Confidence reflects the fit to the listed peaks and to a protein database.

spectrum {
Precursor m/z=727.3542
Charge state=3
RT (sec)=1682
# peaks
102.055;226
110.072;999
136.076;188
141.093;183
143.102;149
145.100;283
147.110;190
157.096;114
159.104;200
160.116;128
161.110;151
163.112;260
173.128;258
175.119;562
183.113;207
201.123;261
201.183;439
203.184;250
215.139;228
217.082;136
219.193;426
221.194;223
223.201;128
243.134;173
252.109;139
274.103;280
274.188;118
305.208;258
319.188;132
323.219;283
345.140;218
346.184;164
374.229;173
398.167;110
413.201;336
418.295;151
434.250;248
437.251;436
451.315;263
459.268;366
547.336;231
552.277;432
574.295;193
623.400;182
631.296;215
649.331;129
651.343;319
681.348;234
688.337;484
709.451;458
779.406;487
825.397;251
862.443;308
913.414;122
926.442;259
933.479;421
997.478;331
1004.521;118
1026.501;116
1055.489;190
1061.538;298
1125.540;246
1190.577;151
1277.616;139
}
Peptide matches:
1) LEGQNHYALVTEHNDLGGGR: 98%
PTMs: none
Theoretical neutral mass: 2179.0406 Da
Cleavages seen: 10 of 19
Source protein: F-actin-capping protein subunit alpha (C7M84_018829, A0A3R7QCH9)
Precursor neutral mass: 2179.041 Da
What each peak is:
102.06  E immonium
110.07  H immonium
136.08  Y immonium
175.12  y1
215.14  a2
243.13  b2
346.18  y4
413.20  y8^2
459.27  y5
574.30  y6
688.34  y7
825.40  y8
913.41  b8
1026.50  b9
1055.49  y10

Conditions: The sample material stems from Penaeus vannamei. Proteolytic enzyme: trypsin. Acquired on Q Exactive HF.